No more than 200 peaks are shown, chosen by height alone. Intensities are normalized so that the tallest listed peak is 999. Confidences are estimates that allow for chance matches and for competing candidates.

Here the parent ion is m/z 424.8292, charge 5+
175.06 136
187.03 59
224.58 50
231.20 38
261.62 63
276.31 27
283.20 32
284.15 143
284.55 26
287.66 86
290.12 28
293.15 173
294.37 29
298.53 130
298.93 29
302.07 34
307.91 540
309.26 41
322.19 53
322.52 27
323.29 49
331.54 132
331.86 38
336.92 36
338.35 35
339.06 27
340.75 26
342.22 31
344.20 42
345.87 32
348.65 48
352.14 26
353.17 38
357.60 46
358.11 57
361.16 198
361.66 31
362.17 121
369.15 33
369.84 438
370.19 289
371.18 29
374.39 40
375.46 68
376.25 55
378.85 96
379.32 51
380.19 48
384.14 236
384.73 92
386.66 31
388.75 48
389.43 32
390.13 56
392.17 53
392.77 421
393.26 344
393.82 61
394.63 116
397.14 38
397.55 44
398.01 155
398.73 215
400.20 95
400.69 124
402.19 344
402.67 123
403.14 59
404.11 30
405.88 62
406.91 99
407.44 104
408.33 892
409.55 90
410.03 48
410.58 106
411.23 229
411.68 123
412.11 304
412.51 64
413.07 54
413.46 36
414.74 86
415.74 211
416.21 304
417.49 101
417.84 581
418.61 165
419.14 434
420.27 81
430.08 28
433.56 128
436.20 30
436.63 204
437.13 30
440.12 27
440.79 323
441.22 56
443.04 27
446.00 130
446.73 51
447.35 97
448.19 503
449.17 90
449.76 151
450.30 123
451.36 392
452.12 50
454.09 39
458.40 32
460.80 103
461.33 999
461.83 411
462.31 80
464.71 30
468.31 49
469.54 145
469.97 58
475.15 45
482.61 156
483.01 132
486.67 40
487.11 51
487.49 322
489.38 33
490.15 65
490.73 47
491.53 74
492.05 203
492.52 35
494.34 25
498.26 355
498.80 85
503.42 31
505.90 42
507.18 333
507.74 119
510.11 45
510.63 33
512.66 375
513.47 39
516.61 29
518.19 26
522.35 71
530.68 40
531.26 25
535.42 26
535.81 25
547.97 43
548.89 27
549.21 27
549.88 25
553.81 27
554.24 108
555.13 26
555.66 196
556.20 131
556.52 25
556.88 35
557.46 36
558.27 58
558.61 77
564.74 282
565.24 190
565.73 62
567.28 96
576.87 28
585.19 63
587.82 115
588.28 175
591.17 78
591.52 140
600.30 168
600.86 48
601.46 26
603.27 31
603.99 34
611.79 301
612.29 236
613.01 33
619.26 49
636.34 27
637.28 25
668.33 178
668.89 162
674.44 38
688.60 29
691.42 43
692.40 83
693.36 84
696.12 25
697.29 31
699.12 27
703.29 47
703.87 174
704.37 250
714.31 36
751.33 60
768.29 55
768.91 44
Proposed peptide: (+304.21)-RLPLHADDLAEHSADR
Reliability: 99%
Modifications: a TMTpro tag on the N-terminus | Formula: C84[13C]7H147N27[15N]2O29 | Intensity explained: 21% | Bond coverage: 10 of 15 | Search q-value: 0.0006 | Protein: AAA ATPase forming ring-shaped complexes (arc, A0A291Q4L0) | Taxon: Streptomyces formicae | Cleavage: one end was not made by the enzyme | Residues whose order the peaks leave open: L2-L4, L9-A10, E11-H12, A14-D15
Fragment matches:
175.06	y1
361.16	y3
448.19	y4
449.76	y8^2
507.18	y9^2
564.74	y10^2
600.30	y11^2
461.33	b1
392.77	b4^2
611.79	b8^2
408.33	b8^3
703.87	b10^2
449.17	y4 isotope

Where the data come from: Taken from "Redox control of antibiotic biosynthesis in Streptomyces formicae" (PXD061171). Sample organism: Streptomyces formicae. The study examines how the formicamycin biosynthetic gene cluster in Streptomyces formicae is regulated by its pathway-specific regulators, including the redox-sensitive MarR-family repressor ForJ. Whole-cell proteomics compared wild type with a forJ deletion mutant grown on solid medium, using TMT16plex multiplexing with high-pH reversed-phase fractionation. The protease used was trypsin. The mass spectrometer used was Orbitrap Eclipse, with CID as the fragmentation method. MS2 resolution: low (0.5 m/z tolerance).